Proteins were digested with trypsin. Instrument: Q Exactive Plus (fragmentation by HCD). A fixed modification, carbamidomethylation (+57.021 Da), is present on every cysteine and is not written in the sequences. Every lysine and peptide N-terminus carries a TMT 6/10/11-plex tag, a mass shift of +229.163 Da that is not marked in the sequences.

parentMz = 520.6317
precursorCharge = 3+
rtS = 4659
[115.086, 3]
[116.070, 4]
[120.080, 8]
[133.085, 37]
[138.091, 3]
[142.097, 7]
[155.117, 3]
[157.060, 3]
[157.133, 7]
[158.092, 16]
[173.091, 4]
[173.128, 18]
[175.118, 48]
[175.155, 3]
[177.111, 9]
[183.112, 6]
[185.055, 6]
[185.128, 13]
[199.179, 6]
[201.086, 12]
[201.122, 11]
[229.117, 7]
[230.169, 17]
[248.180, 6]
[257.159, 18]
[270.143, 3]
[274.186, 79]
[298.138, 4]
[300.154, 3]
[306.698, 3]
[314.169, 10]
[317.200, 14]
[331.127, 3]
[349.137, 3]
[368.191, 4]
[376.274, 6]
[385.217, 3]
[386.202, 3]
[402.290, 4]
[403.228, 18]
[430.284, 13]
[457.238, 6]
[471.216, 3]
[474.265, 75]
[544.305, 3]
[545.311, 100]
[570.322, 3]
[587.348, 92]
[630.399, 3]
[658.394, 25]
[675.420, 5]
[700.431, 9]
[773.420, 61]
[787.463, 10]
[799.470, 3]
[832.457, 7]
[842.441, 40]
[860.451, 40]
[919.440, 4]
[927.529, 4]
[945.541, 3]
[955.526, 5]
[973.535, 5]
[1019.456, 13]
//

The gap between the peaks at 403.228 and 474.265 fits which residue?
Spacing 71.037 -> alanine (A), residue mass 71.037.

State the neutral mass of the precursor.
Take the m/z, subtract 1.00728, multiply what remains by 3, and you get 1558.873 Da.

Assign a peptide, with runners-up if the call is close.
SLDLDSIIAEVR
ID confidence: 0.99

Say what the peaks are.
int. IA-28 157.133
y1-17 158.092
int. AE-28 173.091
int. SI-28 173.128
y1 175.118
int. SI-18 183.112
int. IA 185.128
int. AE 201.086
int. SI 201.122
int. LD 229.117
tag ion 230.169
y2-17 257.159
y2 274.186
int. AEV 300.154
int. IAE 314.169
b1 317.200
y3-18 385.217
y3-17 386.202
a2 402.290
y3 403.228
b2 430.284
y4-17 457.238
y4 474.265
b3 545.311
y5-17 570.322
y5 587.348
a4 630.399
b4 658.394
y6 700.431
b5 773.420
y7 787.463
a6 832.457
b6-18 842.441
b6 860.451
a7 945.541
b7-18 955.526
b7 973.535